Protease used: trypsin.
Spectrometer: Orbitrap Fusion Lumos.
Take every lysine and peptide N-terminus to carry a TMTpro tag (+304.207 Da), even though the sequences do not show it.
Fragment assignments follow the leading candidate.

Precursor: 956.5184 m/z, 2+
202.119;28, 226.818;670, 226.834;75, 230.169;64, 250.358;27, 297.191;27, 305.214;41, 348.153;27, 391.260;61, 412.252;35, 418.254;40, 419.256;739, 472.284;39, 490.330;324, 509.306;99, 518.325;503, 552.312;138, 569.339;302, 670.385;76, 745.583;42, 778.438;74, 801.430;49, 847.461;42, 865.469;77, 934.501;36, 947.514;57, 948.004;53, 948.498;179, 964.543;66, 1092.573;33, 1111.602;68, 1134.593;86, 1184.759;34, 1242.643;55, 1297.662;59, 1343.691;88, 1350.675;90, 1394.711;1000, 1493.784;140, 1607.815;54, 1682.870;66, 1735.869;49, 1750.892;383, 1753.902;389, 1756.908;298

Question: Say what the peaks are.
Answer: {"y4": 472.284, "y5": 569.339, "y6": 670.385, "y7": 801.430, "y8": 948.498, "y10": 1134.593, "y11": 1297.662, "y12": 1394.711, "y13": 1493.784, "b1": 419.256, "b2": 518.325, "b4": 778.438, "b5": 865.469, "b6": 964.543, "b7": 1111.602, "b8": 1242.643, "b9": 1343.691, "y5-NH3": 552.312, "b5-H2O": 847.461, "a1": 391.260, "a2": 490.330, "parent-H2O++": 947.514, "parent-NH3++": 948.004, "int(PYS)": 348.153, "intact tag": 305.214}

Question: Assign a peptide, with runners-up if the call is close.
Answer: NVPYSVFMTPPLSR
Match confidence: 99%

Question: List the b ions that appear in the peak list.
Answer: b1, b2, b4, b5, b6, b7, b8 and b9.

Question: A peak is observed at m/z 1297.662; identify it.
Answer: At m/z 1297.662: y11, corresponding to the last 11 residues (YSVFMTPPLSR), charge 1+.

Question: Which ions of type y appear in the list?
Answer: y4, y5, y6, y7, y8, y10, y11, y12 and y13.

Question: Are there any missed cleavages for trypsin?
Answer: Missed sites: 0.